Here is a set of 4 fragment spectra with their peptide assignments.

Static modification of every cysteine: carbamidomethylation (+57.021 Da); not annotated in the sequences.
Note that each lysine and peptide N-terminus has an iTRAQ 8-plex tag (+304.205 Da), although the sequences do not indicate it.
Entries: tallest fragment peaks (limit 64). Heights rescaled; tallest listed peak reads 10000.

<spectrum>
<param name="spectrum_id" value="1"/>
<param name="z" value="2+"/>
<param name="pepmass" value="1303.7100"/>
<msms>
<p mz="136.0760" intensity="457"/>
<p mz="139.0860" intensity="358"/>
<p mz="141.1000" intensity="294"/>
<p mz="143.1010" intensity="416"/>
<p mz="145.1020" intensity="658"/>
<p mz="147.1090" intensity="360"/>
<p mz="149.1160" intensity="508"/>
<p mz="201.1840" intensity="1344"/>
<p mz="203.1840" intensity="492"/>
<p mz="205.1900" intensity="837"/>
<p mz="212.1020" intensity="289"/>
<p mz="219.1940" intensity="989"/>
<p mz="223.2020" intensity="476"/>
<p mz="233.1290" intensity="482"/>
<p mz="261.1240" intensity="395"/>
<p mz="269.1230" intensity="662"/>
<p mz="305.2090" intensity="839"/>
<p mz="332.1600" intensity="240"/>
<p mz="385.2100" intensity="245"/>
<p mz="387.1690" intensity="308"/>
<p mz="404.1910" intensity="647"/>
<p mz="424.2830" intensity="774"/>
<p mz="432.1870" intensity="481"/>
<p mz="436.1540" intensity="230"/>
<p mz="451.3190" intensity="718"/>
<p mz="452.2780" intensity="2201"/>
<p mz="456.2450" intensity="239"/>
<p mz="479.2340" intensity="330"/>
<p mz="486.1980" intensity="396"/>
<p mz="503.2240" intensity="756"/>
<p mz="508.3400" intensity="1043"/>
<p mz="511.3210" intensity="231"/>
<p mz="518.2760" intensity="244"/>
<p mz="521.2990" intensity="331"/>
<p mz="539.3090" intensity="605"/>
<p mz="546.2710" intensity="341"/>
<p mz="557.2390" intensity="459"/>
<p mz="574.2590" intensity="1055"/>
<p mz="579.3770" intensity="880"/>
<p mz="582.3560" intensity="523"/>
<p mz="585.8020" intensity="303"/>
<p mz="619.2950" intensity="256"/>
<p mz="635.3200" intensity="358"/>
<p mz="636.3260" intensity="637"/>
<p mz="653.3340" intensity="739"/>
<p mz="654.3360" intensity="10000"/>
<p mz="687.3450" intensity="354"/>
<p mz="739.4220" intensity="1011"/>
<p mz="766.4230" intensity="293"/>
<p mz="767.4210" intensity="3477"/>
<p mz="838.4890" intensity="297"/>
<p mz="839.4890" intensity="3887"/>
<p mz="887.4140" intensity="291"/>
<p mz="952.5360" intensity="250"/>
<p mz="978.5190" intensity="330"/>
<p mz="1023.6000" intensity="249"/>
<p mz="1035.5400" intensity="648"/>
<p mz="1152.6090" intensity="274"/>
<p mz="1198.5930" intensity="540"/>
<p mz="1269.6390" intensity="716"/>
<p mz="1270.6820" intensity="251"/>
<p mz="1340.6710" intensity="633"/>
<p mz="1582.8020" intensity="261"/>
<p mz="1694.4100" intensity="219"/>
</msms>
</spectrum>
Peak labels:
451.3190  y1
508.3400  y2
579.3770  y3
839.4890  y5
1023.6000  y7
452.2780  b1
539.3090  b2
654.3360  b3
767.4210  b4
978.5190  b6
1035.5400  b7
1198.5930  b8
1269.6390  b9
1340.6710  b10
1582.8020  b12
521.2990  b2-H2O
636.3260  b3-H2O
424.2830  a1
511.3210  a2
739.4220  a4
212.1020  internal-PN
233.1290  internal-PY-CO
261.1240  internal-PY
269.1230  internal-PNG
332.1600  internal-PYA
432.1870  internal-PNGY
503.2240  internal-PNGYA
574.2590  internal-PNGYAA
136.0760  Imm-Y
305.2090  intact tag
Sequence: FSDIPNGYAAIEAIPYAGK as its M+1 isotope, probability 0.99
Mods: only the fixed ones | Bonds covered: 14 of 18 | Residues whose order the peaks leave open: P5-N6, I11-E12, A13-I14, P15-Y16

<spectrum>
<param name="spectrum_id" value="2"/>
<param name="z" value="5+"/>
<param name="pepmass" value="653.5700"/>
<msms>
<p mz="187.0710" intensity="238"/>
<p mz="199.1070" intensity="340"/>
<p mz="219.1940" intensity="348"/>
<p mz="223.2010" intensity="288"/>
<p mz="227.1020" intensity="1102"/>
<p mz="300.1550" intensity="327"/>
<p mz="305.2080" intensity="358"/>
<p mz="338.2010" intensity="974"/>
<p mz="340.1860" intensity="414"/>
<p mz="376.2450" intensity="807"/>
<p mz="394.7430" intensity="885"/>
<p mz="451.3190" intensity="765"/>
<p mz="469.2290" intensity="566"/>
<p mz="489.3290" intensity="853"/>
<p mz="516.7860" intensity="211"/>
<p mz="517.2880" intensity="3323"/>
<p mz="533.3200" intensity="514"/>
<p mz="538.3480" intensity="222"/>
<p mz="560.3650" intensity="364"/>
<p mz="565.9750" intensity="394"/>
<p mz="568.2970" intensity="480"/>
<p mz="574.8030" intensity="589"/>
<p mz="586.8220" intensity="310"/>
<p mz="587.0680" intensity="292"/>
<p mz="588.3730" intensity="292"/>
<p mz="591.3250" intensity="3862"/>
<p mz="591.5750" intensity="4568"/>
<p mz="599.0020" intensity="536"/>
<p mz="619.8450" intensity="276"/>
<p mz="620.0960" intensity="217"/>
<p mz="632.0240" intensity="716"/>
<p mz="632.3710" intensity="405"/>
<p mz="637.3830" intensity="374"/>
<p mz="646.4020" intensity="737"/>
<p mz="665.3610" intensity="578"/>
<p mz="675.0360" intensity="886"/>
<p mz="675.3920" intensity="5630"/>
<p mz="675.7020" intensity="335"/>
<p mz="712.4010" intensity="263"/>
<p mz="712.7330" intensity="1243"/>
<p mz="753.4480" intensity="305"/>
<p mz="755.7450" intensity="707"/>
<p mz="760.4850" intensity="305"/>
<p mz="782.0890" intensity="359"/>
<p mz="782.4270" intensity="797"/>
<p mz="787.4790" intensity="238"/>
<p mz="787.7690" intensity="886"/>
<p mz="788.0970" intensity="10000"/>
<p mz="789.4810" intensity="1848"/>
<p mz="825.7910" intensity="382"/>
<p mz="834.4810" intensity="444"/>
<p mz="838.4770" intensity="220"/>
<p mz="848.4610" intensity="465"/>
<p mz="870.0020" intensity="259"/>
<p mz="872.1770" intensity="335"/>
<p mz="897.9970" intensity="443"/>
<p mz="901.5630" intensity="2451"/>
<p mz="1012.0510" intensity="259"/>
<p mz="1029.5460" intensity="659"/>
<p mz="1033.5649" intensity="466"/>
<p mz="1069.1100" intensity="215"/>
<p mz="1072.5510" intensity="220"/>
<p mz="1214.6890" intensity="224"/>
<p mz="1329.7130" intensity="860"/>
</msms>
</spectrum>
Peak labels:
451.3190  y1
588.3730  y2
338.2010  y3 2+
1033.5649  y6
517.2880  y6 2+
574.8030  y7 2+
848.4610  y9 2+
565.9750  y9 3+
897.9970  y10 2+
599.0020  y10 3+
632.0240  y11 3+
1012.0510  y12 2+
675.0360  y12 3+
712.7330  y13 3+
755.7450  y14 3+
788.0970  y15 3+
825.7910  y16 3+
376.2450  b1
489.3290  b2
560.3650  b3
675.3920  b4
901.5630  b6
1329.7130  b19-NH3 2+
187.0710  internal-AD
199.1070  internal-PE-CO
227.1020  internal-PE
300.1550  internal-IAD
340.1860  internal-LPE
469.2290  internal-PEIE
568.2970  internal-PEIEV
760.4850  internal-EVVK
Sequence: AIADLLPEIEVVKDDPFNSHK as its M+1 isotope, probability 0.99
Mods: only the fixed ones | Bonds covered: 17 of 20 | Residues whose order the peaks leave open: K13-D14, P16-N18

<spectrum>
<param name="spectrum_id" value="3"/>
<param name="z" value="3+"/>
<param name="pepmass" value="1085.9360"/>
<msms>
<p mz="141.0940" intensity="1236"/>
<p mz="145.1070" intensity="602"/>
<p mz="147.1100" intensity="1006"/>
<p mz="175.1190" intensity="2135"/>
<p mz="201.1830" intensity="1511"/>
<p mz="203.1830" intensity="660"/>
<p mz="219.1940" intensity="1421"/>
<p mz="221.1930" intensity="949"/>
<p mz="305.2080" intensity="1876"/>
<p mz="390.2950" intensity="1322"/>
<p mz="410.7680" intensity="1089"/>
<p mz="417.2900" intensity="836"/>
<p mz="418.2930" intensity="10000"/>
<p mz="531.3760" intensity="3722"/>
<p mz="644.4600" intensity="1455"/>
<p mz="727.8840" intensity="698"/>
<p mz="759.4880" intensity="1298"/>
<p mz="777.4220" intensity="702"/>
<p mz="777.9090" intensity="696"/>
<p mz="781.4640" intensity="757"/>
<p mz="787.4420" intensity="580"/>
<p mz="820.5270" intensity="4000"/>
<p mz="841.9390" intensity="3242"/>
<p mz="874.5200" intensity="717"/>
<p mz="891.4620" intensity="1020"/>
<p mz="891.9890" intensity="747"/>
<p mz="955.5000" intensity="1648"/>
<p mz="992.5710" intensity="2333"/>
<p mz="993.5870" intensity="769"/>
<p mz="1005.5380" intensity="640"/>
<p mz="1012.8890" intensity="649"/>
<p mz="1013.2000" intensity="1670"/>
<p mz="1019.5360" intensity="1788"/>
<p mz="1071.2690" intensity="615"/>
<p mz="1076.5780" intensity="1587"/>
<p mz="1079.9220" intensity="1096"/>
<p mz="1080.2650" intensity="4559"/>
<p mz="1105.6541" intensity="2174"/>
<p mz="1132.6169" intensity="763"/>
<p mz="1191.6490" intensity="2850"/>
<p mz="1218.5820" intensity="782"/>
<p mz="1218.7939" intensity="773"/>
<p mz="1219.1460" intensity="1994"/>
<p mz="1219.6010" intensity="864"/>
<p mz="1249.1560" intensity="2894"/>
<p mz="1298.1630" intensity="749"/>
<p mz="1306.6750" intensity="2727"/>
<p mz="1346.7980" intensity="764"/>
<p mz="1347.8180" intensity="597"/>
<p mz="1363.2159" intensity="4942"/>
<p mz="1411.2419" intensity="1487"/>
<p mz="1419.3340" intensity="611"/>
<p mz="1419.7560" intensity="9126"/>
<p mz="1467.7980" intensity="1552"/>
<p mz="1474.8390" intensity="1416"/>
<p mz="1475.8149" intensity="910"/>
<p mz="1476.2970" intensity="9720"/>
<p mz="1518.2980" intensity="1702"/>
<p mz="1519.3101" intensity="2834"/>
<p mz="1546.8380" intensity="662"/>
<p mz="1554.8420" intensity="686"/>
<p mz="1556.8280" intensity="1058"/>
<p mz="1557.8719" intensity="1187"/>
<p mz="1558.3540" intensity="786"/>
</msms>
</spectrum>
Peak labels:
175.1190  y1
820.5270  y4
410.7680  y4 2+
992.5710  y6
1105.6541  y7
1346.7980  y9
1474.8390  y10
1191.6490  y18 2+
1249.1560  y19 2+
1306.6750  y20 2+
1363.2159  y21 2+
1419.7560  y22 2+
418.2930  b1
531.3760  b2
644.4600  b3
759.4880  b4
874.5200  b5
1298.1630  y20-NH3 2+
1411.2419  y22-NH3 2+
390.2950  a1
1079.9220  precursor-H2O 3+
1080.2650  precursor-NH3 3+
Sequence: IILDDNTETIVEVQQLLGDNKVR and a sodium ion in place of a proton (+21.982 Da), position not fixed by the fragments, probability 0.90

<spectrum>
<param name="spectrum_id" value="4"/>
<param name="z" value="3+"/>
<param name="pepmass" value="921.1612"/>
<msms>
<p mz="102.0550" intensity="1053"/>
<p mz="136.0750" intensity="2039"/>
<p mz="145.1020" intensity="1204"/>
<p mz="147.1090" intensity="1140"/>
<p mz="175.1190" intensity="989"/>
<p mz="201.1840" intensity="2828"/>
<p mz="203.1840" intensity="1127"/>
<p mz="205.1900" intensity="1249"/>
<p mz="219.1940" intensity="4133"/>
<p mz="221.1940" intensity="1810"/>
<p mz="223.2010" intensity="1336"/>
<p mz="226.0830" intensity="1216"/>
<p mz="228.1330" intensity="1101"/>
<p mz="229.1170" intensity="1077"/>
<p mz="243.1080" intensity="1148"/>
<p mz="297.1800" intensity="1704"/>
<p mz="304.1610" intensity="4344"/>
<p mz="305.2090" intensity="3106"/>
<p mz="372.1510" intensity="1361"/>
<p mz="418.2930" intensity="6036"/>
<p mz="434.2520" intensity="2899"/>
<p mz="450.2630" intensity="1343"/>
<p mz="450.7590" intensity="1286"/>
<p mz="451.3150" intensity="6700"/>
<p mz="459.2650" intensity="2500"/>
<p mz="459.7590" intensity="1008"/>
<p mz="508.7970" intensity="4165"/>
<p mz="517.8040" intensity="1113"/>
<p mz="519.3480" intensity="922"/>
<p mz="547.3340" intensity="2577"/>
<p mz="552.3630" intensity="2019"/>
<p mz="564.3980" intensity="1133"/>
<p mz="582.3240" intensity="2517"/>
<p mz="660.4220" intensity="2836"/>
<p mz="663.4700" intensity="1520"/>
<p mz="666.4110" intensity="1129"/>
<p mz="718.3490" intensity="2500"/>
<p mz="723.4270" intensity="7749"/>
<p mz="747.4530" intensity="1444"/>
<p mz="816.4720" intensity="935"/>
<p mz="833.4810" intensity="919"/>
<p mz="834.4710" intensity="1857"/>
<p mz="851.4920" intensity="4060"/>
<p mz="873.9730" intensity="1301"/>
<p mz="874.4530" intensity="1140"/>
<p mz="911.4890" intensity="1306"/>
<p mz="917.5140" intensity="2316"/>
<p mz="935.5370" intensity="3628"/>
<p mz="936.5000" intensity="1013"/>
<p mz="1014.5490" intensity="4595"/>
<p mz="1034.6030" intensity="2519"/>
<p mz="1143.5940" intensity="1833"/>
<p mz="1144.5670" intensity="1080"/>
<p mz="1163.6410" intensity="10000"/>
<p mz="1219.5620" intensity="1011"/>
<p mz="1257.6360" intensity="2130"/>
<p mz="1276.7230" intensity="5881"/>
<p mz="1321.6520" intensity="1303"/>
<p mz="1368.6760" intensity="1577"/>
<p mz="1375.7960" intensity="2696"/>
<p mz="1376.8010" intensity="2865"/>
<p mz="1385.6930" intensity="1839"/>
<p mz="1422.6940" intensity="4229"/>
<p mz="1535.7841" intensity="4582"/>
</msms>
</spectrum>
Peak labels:
451.3150  y1
552.3630  y2
666.4110  y3
723.4270  y4
851.4920  y5
1014.5490  y6
1143.5940  y7
1257.6360  y8
1385.6930  y9
434.2520  b1
547.3340  b2
660.4220  b3
747.4530  b4
935.5370  b6
1034.6030  b7
1163.6410  b8
1276.7230  b9
1375.7960  b10
833.4810  y5-H2O
1368.6760  y9-NH3
816.4720  b5-H2O
917.5140  b6-H2O
519.3480  a2
228.1330  internal-VQ
229.1170  internal-VE
243.1080  internal-QN
372.1510  internal-QNE
102.0550  Imm-E
136.0750  Imm-Y
305.2090  intact tag
1376.8010  b10 13C
Sequence: EILSSTVELVQNEYQGNTK as its M+1 isotope, probability 0.99
Mods: only the fixed ones | Bonds covered: 17 of 18 | Residues whose order the peaks leave open: S5-T6

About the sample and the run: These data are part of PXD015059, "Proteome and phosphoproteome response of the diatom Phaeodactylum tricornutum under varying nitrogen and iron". The sample material stems from Phaeodactylum tricornutum. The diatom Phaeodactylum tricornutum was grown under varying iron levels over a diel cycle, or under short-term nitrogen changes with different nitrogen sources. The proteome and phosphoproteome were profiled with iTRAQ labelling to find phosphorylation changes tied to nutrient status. Cleavage enzyme: trypsin. What were the spectra measured on? LTQ Orbitrap Velos.